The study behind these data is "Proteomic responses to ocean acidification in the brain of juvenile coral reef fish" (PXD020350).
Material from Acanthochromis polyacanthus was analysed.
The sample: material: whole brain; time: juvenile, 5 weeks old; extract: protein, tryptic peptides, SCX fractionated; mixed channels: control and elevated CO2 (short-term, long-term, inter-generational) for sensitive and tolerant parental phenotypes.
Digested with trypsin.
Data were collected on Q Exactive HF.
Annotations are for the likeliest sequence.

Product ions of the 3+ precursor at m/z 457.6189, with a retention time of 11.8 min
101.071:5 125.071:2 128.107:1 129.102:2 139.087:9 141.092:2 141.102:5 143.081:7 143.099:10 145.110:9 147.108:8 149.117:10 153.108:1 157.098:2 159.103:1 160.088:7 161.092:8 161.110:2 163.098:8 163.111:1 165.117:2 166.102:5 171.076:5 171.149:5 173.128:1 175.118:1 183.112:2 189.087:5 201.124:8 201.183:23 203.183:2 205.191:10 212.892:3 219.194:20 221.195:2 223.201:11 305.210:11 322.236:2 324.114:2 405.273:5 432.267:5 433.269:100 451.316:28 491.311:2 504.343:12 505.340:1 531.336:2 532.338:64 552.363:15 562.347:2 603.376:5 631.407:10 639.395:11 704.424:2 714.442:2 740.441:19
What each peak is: y_1 +K(+304.21) 451.316 | y_2 +T 552.363 | y_3 +S 639.395 | y_4 +T 740.441 | b_1 +(+304.21)-Q 433.269 | b_2 +V 532.338 | b_3 +V 631.407 | b_4-H2O 714.442 | a_1 405.273 | a_2 504.343 | internal TS-CO 161.092 | internal TS-H2O 171.076 | internal VT-CO 173.128 | internal VT-H2O 183.112 | internal TS 189.087 | internal VT 201.124 | imm Q 101.071 | intact tag 305.210
Candidate peptides:
1. (+304.21)-QVVTSTK(+304.21), high, 99%
Mods: an iTRAQ 8-plex tag on the N-terminus and an iTRAQ 8-plex tag on K7; Calculated mass: 1369.8390 Da; Cleavages seen: 6 of 6; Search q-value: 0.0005; Organism: Acanthochromis polyacanthus; Residues whose order the peaks leave open: none